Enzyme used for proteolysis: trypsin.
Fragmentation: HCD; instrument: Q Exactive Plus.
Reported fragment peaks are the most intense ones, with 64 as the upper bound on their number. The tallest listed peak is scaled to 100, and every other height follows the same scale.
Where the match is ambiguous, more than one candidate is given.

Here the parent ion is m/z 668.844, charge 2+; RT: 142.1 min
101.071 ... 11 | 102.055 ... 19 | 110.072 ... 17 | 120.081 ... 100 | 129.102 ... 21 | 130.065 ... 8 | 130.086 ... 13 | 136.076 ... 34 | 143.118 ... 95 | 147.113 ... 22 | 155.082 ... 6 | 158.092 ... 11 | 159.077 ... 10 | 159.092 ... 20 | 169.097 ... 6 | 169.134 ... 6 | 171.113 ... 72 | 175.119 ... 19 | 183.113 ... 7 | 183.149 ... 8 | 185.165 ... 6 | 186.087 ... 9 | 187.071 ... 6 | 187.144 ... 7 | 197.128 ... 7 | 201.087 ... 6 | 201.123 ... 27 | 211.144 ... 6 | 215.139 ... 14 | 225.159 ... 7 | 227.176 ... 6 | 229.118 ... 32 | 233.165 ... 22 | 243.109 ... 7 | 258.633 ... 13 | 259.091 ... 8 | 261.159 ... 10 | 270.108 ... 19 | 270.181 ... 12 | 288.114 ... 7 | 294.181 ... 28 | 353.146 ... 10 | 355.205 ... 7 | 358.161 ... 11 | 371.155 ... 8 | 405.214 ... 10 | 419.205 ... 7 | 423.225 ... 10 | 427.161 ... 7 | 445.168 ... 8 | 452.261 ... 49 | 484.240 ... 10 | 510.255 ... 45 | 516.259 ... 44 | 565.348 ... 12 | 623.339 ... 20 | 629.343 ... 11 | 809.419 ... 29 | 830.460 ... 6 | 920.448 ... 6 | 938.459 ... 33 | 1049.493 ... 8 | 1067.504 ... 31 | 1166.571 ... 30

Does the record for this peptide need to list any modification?
No modifications to list.

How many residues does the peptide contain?
Residue count: 11.

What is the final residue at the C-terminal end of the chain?
Lysine [K].

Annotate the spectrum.
102.055: E immonium; 120.081: F immonium; 129.102: y1-H2O; 130.086: y1-NH3; 143.118: a2; 147.113: y1; 159.092: W immonium; 171.113: b2; 183.113: internal-LS-H2O; 201.123: internal-LS; 229.118: internal-VE; 259.091: internal-EE; 270.181: b3; 294.181: y2; 358.161: internal-VEE; 405.214: y6++; 423.225: y3; 427.161: internal-EEW-H2O; 445.168: internal-EEW; 510.255: y4; 623.339: y5; 809.419: y6; 920.448: y7-H2O; 938.459: y7; 1049.493: y8-H2O; 1067.504: y8; 1166.571: y9

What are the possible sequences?
AVVEEWLSEFK
Assignment confidence: secure